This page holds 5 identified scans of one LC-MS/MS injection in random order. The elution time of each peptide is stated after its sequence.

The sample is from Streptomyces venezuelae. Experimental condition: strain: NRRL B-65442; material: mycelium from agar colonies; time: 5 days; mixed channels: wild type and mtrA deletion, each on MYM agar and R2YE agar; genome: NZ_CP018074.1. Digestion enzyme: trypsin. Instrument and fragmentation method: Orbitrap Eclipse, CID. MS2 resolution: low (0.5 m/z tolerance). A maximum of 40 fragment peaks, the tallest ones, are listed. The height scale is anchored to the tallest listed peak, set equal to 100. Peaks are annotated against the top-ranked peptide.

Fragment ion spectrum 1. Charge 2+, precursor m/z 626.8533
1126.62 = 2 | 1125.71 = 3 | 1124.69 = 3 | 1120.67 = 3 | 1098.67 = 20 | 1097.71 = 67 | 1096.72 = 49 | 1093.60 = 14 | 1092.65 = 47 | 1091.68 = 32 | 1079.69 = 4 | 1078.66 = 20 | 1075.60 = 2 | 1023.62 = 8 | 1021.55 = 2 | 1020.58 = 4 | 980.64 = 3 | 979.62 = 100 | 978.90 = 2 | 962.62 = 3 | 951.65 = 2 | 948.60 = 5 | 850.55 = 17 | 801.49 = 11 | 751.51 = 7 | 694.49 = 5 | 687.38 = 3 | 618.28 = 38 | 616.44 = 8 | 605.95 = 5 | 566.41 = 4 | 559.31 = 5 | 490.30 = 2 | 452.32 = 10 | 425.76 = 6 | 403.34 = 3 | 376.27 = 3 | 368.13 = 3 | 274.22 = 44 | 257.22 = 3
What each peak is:
274.22  y2 +VR
403.34  y3 +E
559.31  y5 +GV
687.38  y6 +Q
801.49  y7 +N
452.32  b1 +[TMTpro]-F
566.41  b2 +N
694.49  b3 +Q
751.51  b4 +G
850.55  b5 +V
979.62  b6 +E
1078.66  b7 +V
257.22  y2-17
962.62  b6-17
951.65  a6
618.28  parent-18^2
980.64  b6 M+1
1079.69  b7 M+1
What it could be:
* [TMTpro]-FNQGVEVR: very high, 99%
RT: 51.1 min

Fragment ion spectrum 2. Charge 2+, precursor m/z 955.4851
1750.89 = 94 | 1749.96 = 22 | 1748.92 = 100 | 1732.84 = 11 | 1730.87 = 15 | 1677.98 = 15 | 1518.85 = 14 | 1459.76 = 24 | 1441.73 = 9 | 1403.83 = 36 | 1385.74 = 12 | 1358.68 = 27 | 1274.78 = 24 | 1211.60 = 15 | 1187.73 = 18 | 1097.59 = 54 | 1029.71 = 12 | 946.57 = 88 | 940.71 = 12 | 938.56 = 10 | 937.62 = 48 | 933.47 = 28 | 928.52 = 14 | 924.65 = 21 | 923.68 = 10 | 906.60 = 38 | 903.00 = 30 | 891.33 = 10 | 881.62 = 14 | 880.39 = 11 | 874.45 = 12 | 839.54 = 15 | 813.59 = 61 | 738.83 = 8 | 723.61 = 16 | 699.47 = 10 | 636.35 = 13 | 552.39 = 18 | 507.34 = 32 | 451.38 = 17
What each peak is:
451.38  y1 +K[TMTpro]
552.39  y2 +T
699.47  y3 +F
813.59  y4 +N
928.52  y5 +D
1029.71  y6 +T
1187.73  y8 +GT
1274.78  y9 +S
1403.83  y10 +E
1518.85  y11 +D
507.34  b2 +[TMTpro]-SD
636.35  b3 +E
723.61  b4 +S
881.62  b6 +GT
1097.59  b8 +TD
1211.60  b9 +N
1358.68  b10 +F
1459.76  b11 +T
1385.74  y10-18
1441.73  b11-18
946.57  parent-18^2
What it could be:
* [TMTpro]-SDESGTTDNFTK[TMTpro]: very high, 99%
RT: 48.8 min

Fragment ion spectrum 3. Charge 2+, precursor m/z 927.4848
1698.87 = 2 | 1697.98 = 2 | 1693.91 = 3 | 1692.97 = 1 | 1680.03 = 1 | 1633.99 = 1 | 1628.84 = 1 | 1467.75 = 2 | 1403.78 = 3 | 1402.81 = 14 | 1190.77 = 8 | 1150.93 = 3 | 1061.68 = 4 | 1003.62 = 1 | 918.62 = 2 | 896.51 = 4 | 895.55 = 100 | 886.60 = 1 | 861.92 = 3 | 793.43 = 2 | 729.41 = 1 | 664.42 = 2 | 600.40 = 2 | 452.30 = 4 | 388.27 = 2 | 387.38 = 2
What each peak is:
387.38  y3 +LVR
1061.68  y9
1190.77  y10 +E
1402.81  y12 +PD
452.30  b1 +[TMTpro]-M[Oxidation]
664.42  b3 +PD
793.43  b4 +E
1003.62  b6 +PI
1467.75  b10
1680.03  b12 +LV
918.62  parent-18^2
1403.78  y12 M+1
What it could be:
* [TMTpro]-M[Oxidation]PDEPITFTDLVR: very high, 99%
RT: 82.6 min

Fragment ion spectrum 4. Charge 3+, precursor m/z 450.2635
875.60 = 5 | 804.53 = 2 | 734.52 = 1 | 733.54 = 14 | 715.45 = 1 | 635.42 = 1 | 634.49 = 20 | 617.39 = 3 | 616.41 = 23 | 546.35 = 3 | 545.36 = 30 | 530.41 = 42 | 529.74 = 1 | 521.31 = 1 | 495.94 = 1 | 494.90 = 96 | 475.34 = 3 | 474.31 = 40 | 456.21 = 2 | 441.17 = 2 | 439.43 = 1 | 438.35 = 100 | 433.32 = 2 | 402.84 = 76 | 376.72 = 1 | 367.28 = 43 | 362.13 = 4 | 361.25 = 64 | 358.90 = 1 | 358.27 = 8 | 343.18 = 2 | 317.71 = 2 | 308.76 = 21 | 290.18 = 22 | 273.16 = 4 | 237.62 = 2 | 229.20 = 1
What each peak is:
290.18  y2 +DR
361.25  y3 +A
474.31  y4 +L
545.36  y5 +A
616.41  y6 +A
308.76  y6^2
358.27  y7^2 +V
634.49  b3 +[TMTpro]-SEL
317.71  b3^2
733.54  b4 +V
367.28  b4^2
804.53  b5 +A
402.84  b5^2
875.60  b6 +A
438.35  b6^2
494.90  b7^2 +L
530.41  b8^2 +A
362.13  y3 M+1
475.34  y4 M+1
546.35  y5 M+1
617.39  y6 M+1
635.42  b3 M+1
734.52  b4 M+1
What it could be:
* [TMTpro]-SELVAALADR: very high, 99%
RT: 68.6 min

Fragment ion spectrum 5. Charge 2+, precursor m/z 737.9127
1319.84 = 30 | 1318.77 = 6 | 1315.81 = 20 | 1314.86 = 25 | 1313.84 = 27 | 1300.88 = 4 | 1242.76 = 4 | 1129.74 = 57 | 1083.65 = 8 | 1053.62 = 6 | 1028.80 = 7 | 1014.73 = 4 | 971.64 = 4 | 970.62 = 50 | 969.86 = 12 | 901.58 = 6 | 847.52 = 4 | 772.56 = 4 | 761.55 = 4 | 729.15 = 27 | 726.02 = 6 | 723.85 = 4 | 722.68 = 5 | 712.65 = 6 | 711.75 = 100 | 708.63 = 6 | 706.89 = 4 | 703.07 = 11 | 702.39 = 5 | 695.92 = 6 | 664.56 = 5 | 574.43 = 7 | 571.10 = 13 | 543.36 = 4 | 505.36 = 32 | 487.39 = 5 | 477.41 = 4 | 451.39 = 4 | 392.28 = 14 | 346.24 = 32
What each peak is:
346.24  y3 +GNR
970.62  y9
1083.65  y10 +L
392.28  b1 +[TMTpro]-S
505.36  b2 +L
772.56  b5 +PGL
901.58  b6 +E
1014.73  b7 +I
1129.74  b8 +D
1300.88  b10 +GN
487.39  b2-18
477.41  a2
729.15  parent-18^2
971.64  y9 M+1
What it could be:
* [TMTpro]-SLPGLEIDGNR: very high, 99%
RT: 68.9 min